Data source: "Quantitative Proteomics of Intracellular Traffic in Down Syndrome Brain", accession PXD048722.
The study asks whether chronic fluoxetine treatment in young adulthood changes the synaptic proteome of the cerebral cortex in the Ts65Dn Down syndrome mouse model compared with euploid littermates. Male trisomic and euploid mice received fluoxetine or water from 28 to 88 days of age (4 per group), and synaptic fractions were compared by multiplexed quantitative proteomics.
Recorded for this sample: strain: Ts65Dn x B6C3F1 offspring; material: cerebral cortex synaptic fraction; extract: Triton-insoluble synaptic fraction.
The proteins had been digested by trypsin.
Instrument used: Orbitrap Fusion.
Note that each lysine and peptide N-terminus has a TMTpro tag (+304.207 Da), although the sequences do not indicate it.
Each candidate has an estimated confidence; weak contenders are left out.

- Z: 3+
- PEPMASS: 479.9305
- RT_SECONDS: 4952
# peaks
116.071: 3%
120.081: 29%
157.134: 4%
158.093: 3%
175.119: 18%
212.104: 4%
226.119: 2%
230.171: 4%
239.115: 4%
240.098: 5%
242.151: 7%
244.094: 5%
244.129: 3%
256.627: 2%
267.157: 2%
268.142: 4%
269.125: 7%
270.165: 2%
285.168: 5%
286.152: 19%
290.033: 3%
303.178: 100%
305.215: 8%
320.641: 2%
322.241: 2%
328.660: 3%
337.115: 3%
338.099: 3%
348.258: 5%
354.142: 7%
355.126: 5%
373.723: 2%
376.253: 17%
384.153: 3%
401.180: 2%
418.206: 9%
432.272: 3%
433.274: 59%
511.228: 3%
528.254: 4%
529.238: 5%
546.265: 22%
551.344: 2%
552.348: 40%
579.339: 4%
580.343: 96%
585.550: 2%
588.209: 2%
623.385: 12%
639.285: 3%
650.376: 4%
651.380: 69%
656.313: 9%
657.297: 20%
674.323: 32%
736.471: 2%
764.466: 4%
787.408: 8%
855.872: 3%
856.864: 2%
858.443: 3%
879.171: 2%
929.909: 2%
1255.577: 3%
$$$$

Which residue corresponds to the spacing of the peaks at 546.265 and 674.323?
With a residue mass of 128.059, glutamine (Q) matches the gap of 128.058.

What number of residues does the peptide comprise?
The peptide has 10 residues.

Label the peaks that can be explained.
  120.08 Imm-F
  158.09 y1-17
  175.12 y1
  242.15 internal LQ
  244.09 internal QD
  285.17 y2-18
  286.15 y2-17
  303.18 y2
  305.22 cleaved tag
  328.66 y5-18(2+)
  348.26 a1
  376.25 b1
  401.18 y3-17
  418.21 y3
  433.27 b2
  528.25 y4-18
  529.24 y4-17
  546.27 y4
  552.35 a3
  580.34 b3
  623.39 a4
  651.38 b4
  656.31 y5-18
  657.30 y5-17
  674.32 y5
  736.47 a5
  764.47 b5
  787.41 y6
  858.44 y7

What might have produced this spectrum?
  AGFALQQDQR (confident, 99%)

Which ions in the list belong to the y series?
y1, y2, y3, y4, y5, y6 and y7.

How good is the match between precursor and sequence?
Referenced to the computed m/z of 479.9305, the error is 0.0 ppm.